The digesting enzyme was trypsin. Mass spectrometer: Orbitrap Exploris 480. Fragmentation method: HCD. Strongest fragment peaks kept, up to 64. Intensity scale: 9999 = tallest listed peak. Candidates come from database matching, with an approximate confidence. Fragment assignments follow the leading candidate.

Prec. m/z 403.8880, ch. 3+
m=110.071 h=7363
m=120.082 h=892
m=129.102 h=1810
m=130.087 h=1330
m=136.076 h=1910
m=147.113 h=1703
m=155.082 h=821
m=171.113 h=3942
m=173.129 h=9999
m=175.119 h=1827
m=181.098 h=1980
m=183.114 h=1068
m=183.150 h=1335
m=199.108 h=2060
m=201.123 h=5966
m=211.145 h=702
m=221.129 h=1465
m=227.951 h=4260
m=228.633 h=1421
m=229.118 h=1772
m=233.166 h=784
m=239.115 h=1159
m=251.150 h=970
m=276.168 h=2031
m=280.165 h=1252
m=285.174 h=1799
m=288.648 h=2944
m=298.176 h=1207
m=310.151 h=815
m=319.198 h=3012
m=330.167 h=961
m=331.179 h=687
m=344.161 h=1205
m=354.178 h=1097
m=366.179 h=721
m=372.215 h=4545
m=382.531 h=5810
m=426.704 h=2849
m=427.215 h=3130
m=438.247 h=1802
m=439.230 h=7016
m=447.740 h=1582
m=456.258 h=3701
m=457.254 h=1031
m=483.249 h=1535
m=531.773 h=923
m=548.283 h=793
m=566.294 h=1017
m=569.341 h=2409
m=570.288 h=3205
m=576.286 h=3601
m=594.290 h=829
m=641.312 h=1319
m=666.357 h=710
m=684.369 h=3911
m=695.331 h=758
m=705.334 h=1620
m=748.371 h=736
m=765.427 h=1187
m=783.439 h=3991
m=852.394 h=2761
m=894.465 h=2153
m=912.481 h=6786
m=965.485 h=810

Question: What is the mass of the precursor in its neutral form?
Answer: The neutral mass is 1208.642 Da, from (m/z − 1.00728) × 3.

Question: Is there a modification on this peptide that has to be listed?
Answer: No reportable modification.

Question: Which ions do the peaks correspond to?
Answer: 110.071 (immonium H); 129.102 (y1-H2O); 130.087 (y1-NH3); 147.113 (y1); 171.113 (a2); 181.098 (b2-H2O); 199.108 (b2); 201.123 (y2-NH3); 228.633 (y4++); 229.118 (internal VE); 239.115 (internal HT); 251.150 (internal LH); 276.168 (y5-H2O++); 280.165 (b3-H2O); 285.174 (y5++); 298.176 (b3); 310.151 (internal HTA); 319.198 (y3); 330.167 (internal TVE); 366.179 (internal DLH); 427.215 (b4); 438.247 (y4-H2O); 439.230 (y4-NH3); 447.740 (y8-H2O++); 456.258 (y4); 548.283 (y10-NH3++); 569.341 (y5); 641.312 (b6); 666.357 (y6-H2O); 684.369 (y6); 765.427 (y7-H2O); 783.439 (y7); 894.465 (y8-H2O); 912.481 (y8)

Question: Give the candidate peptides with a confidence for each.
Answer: PTVEVDLHTAK [0.99]

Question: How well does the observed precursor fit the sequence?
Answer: The error is +1.7 ppm relative to the theoretical m/z of 403.8873.

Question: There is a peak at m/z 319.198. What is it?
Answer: At m/z 319.198: y3, corresponding to the last 3 residues (TAK), charge 1+.